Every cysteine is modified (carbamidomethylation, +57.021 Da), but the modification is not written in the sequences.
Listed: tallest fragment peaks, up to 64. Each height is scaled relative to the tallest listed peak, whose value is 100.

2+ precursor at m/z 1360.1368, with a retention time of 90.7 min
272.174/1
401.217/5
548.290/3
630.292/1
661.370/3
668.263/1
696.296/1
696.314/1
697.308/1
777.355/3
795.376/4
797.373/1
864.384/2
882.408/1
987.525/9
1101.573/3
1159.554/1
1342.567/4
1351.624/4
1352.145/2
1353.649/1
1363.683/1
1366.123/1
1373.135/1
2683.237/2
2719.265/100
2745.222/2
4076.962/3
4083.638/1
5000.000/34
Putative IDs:
* TANDFFVSGDSGSGYLNPTQLFEPR [90%]
Error: +1.1 ppm; Explained intensity: 72%; Bond coverage: 11 of 24; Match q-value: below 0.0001; Observed mass: 2718.259 Da
Peak annotations: 272.17 [y2], 401.22 [y3], 548.29 [y4], 661.37 [y5], 696.30 [b6], 777.36 [b7-H2O], 795.38 [b7], 864.38 [b8-H2O], 882.41 [b8], 987.53 [y8], 1101.57 [y9], 1159.55 [y21++], 1342.57 [b14], 1351.62 [precursor-NH3++], 2719.27 [precursor]

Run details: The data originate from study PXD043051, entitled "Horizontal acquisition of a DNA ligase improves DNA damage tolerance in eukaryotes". The sample under study is from Adineta vaga. Sample details: material: whole animal soluble protein extract. Protease: trypsin. MS instrument: timsTOF Pro.